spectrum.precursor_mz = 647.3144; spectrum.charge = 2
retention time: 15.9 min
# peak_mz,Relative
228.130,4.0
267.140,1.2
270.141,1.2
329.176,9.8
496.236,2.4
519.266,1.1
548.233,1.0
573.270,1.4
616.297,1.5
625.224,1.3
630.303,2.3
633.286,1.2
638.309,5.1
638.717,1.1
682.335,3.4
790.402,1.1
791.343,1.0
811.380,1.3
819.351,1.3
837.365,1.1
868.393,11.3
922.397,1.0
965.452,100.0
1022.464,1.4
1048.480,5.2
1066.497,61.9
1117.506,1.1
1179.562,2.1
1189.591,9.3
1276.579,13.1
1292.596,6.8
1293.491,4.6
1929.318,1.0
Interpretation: NITPGESVYGEK (prob. 0.99)
Mods: none; Molecular formula: C56H88N14O21; Calculated mass: 1292.6248 Da; Precursor error: -8.2 ppm; Explained intensity: 79%; Backbone bonds with an ion: 7 of 11; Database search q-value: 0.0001; Order taken from the database: S7-V8, Y9-K12
Fragment matches:
496.236: y4
682.335: y6
811.380: y7
868.393: y8
965.452: y9
1066.497: y10
1179.562: y11
228.130: b2
329.176: b3
1048.480: y10-H2O
638.309: p-H2O++
633.286: int. PGESVY

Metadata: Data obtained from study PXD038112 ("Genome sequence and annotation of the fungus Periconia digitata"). The sample was sourced from Periconia digitata. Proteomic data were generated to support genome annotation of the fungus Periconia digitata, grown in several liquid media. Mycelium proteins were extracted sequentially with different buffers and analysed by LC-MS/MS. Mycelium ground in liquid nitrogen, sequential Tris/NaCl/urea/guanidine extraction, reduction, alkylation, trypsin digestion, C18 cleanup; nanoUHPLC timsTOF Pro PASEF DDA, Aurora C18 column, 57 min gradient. Recorded for this sample: strain: Y3 (CNCM I-4278); material: mycelium. Protease: trypsin. Instrument used: timsTOF Pro.